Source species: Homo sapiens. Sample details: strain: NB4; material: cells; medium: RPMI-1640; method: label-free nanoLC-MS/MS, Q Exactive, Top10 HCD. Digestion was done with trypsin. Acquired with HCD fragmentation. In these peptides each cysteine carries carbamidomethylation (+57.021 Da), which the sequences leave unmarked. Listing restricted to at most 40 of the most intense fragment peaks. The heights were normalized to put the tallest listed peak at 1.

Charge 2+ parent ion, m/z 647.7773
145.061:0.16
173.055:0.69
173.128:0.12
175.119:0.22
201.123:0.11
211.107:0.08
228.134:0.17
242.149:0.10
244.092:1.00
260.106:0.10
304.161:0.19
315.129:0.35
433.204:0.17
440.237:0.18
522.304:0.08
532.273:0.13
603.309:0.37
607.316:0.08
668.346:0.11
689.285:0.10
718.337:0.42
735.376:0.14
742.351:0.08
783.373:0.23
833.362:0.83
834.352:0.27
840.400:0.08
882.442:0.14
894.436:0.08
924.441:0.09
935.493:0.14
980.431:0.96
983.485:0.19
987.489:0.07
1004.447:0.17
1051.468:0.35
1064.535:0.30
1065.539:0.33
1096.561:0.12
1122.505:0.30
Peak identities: a1 145.061, b1 173.055, y1 175.119, b2 244.092, y2 304.161, b3 315.129, y3 433.204, y4 532.273, y5 603.309, y6 718.337, y7 833.362, y8 980.431, y9 1051.468, y10 1122.505
Peptide: [+43.0058]-EAAFDDAVEER (prob. 90%)
Calculated mass: 1293.5473 Da; Explained intensity: 63%; Species: Homo sapiens; Neutral mass: 1293.540 Da; Order not shown by the fragments: none